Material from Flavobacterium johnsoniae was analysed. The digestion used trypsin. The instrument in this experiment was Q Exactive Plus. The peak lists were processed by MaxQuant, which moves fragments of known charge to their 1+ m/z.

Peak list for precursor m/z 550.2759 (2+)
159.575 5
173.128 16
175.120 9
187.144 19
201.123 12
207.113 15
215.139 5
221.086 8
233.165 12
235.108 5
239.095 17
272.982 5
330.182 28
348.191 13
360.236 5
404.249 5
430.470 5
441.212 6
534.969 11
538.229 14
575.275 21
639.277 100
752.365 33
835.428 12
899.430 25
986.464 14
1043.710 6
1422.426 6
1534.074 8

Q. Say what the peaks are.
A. y1 at 175.120, y4 at 538.229, y5 at 639.277, y6 at 752.365, y7 at 899.430, y8 at 986.464, b2 at 201.123, b3 at 348.191, y5-64 at 575.275, y7-64 at 835.428, y7-18^2 at 441.212, b3-18 at 330.182, a2 at 173.128, LT-28 internal at 187.144, SF-28 internal at 207.113, LT internal at 215.139, SF internal at 235.108

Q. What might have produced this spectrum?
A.
- LSFLTTM[+15.9949]DR	almost certain

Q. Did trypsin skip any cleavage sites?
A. No site was missed.

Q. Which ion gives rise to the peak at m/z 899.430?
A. The peak at m/z 899.430 is assigned to y7, which represents the last 7 residues (FLTTMDR), charge 1+.